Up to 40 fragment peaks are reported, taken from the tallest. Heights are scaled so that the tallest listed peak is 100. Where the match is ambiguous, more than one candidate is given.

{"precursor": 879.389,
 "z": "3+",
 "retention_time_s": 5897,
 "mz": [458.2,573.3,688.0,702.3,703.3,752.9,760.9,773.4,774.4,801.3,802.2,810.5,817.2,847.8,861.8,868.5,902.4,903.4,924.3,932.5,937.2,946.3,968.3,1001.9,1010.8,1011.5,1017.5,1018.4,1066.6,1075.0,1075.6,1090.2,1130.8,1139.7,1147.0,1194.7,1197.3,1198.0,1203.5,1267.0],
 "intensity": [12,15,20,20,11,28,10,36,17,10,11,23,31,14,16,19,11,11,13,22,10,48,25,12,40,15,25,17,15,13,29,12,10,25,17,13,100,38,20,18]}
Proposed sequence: NEDEEEEEEEK[TMT6plex]DEAEDLLGR, firm, 99%
Molecular formula: C103[13C]4H167N26[15N]O50; Calculated mass: 2635.1460 Da; Explained intensity: 65%; Protein: FACT complex subunit SPT16 (SUPT16H, Q9Y5B9); Order not fixed by the main ion series: N1-E2, G19-R20
Matched peaks: y4 = 458.2 | y5 = 573.3 | y10^2 = 688.0 | y6 = 702.3 | y6 iso1 = 703.3 | y7 = 773.4 | y7 iso1 = 774.4 | b11-H2O^2 = 801.3 | b11^2 = 810.5 | y12^2 = 817.2 | y8 = 902.4 | b13^2 = 932.5 | y14^2 = 946.3 | b14^2 = 968.3 | y15^2 = 1010.8 | y9 = 1017.5 | y9 iso1 = 1018.4 | y16^2 = 1075.0 | b16^2 = 1090.2 | y17^2 = 1139.7 | y18^2 = 1197.3 | b18^2 = 1203.5

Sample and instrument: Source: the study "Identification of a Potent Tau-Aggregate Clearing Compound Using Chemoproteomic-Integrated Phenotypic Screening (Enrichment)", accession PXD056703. Sample organism: Homo sapiens. Recorded for this sample: strain: SH-SY5Y; material: cell lysate; extract: streptavidin enrichment of probe-labelled proteins. The peptides result from digestion with trypsin. These are CID spectra acquired on Orbitrap Fusion Lumos. Fragment tolerance: 0.5 m/z.